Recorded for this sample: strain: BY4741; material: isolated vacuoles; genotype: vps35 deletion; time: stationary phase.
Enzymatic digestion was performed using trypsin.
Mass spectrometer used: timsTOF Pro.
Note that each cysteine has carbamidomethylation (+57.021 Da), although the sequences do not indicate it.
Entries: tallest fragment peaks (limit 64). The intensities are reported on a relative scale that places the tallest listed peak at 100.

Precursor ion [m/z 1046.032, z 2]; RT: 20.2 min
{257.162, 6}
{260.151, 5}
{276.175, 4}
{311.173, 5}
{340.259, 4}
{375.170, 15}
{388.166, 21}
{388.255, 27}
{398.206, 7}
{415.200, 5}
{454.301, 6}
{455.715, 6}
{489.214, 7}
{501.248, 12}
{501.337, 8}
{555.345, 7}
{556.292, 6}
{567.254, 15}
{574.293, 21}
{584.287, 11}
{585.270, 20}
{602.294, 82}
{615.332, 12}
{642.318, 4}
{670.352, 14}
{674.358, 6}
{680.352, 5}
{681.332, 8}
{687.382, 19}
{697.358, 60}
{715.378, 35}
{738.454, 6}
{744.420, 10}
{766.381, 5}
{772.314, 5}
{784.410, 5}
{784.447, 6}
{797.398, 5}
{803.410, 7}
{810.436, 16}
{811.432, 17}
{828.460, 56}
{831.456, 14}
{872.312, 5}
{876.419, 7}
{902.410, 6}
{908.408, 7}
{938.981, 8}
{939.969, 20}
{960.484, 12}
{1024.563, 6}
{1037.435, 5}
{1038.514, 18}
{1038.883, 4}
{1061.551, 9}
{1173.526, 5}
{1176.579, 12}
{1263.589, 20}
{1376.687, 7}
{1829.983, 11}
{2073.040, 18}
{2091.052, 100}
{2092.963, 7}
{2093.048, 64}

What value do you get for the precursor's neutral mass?
The m/z less the proton mass (1.00728), all multiplied by 2, is 2090.049 Da.

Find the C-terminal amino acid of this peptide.
Lysine [K].

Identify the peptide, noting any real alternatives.
TICNLLISDTESNELIQK (0.99)

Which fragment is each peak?
2091.052,prec+
602.294,b5+
697.358,b6-H2O+
828.460,b7+
715.378,b6+
388.255,y3+
388.166,int(ICN)
585.270,b5-NH3+
1263.589,y11+
687.382,a6+
811.432,b7-NH3+
375.170,b3+
831.456,y7+
501.248,int(ICNL)
1176.579,y10+
960.484,y8+
584.287,b5-H2O+
744.420,y6+
1061.551,y9+
938.981,y16++
501.337,y4+
1376.687,y12+
489.214,b4+
257.162,y2-H2O+
454.301,int(NLLI)
340.259,int(LLI)

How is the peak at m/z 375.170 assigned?
The peak at m/z 375.170 comes from b3+, that is, the first 3 residues (TIC), charge 1+.

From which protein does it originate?
Cohesin subunit SCC3 (IRR1, P40541), residues 602 to 619.

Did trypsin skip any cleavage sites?
No missed cleavages.